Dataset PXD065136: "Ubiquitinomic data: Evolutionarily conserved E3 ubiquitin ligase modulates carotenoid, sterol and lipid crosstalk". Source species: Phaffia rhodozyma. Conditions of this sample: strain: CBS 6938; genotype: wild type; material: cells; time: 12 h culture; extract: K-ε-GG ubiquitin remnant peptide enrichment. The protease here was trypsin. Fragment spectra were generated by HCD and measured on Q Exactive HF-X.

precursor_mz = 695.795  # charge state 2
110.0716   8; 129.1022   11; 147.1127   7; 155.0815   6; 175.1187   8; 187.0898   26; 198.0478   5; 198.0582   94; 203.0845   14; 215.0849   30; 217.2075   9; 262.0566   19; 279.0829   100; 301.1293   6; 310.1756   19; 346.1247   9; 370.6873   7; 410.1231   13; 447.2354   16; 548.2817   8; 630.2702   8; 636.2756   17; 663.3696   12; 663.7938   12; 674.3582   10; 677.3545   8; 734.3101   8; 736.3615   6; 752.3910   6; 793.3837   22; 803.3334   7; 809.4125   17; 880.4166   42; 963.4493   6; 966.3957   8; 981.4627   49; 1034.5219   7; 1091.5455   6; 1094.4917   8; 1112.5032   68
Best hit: MM[+15.9949]MTSGSTTHYK (0.95)
Monoisotopic mass: 1389.5727 Da
Intensity explained: 60%
Backbone bonds with an ion: 10 of 11
From protein: ADP/ATP translocase (A0A0F7SX68)
Protein positions: 244-255
Measured neutral mass: 1389.575 Da
Order taken from the database: S7-T8
Peak labels: H immonium at 110.0716; y1-H2O at 129.1022; y1 at 147.1127; b2-CH4SO at 215.0849; b2 at 279.0829; internal-HY at 301.1293; y2 at 310.1756; b3-CH4SO at 346.1247; b3 at 410.1231; y3 at 447.2354; y4 at 548.2817; y11(2+) at 630.2702; precursor-CH4SO(2+) at 663.7938; y6 at 736.3615; y7 at 793.3837; y8 at 880.4166; y9-H2O at 963.4493; y9 at 981.4627; y10-H2O at 1094.4917; y10 at 1112.5032